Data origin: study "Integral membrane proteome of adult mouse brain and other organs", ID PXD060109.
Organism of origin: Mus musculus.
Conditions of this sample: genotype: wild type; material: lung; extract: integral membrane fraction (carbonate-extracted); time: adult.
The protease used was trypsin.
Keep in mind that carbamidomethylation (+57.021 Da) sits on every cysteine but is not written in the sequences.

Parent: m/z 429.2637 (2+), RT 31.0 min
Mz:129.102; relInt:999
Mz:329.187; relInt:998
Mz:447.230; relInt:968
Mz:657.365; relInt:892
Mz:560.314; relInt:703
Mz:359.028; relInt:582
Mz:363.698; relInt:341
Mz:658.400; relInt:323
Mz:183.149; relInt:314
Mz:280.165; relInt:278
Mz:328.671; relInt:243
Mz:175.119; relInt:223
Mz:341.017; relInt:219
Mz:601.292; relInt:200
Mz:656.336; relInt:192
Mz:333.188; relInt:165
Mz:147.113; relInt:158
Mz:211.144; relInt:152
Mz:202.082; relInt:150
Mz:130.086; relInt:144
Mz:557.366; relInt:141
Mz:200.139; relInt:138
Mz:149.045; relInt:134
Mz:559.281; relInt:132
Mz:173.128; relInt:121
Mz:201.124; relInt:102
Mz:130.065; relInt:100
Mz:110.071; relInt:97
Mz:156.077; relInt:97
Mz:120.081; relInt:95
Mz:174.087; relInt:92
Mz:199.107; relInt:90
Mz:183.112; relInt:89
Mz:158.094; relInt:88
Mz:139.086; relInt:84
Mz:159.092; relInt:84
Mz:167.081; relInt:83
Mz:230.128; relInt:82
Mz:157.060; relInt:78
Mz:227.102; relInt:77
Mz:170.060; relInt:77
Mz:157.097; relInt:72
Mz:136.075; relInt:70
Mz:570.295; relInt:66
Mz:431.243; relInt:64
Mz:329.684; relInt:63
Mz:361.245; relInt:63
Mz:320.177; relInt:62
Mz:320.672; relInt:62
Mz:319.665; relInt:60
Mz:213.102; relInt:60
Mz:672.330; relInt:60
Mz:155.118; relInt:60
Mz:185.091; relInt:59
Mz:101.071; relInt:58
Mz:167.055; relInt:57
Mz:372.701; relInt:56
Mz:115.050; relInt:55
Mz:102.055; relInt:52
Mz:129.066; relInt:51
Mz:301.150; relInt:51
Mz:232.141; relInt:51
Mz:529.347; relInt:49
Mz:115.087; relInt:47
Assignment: AKEIQLR
Est. probability: 40%
Alternative assignments: KALQELR (10%); none of these (50%)
Different peptides fit this precursor.
Peaks accounted for, assuming the first: immonium Q (101.071), immonium E (102.055), y1-NH3 (158.094), y1 (175.119), b2-NH3 (183.112), b2 (200.139), b3 (329.187), y4 (529.347), y5 (658.400)
Likely co-fragmented peptide: GGSPLNTGR, charge 2, m/z 429.72; its peaks: b2 (115.050), b3 (202.082), y2 (232.141), y3 (333.188), y4 (447.230), y5 (560.314), y6 (657.365)